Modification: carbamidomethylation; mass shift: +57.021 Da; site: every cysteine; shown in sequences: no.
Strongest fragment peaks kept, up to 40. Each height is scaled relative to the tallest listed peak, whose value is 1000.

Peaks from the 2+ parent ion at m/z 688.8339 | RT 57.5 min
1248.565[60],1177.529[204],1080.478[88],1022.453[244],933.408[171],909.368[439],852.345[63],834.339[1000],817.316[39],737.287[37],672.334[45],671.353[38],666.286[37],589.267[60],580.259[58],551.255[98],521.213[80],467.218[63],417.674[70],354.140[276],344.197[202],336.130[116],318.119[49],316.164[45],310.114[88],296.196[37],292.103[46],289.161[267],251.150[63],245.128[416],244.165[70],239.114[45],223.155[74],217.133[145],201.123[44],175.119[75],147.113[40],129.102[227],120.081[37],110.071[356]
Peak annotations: 175.119 = y1, 521.213 = y4, 737.287 = y6, 834.339 = y7, 417.674 = y7++, 933.408 = y8, 1080.478 = y9, 1177.529 = y10, 589.267 = y10++, 1248.565 = y11, 817.316 = y7-NH3, 580.259 = y10-H2O++, 316.164 = internal-APF, 344.197 = internal-PFV, 120.081 = immonium F
Rank 1: KAPFVPTDECGR (99%)
Chemical formula: C59H93N17O19S; Error: -1.6 ppm; Measured neutral mass: 1375.653 Da; Residues whose order the peaks leave open: T7-D8, E9-G11

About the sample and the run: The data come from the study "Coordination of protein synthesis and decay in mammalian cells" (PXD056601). This sample is of Mus musculus origin. Digestion enzyme: trypsin. The measurements used Orbitrap Exploris 480 as the mass spectrometer and HCD for fragmentation.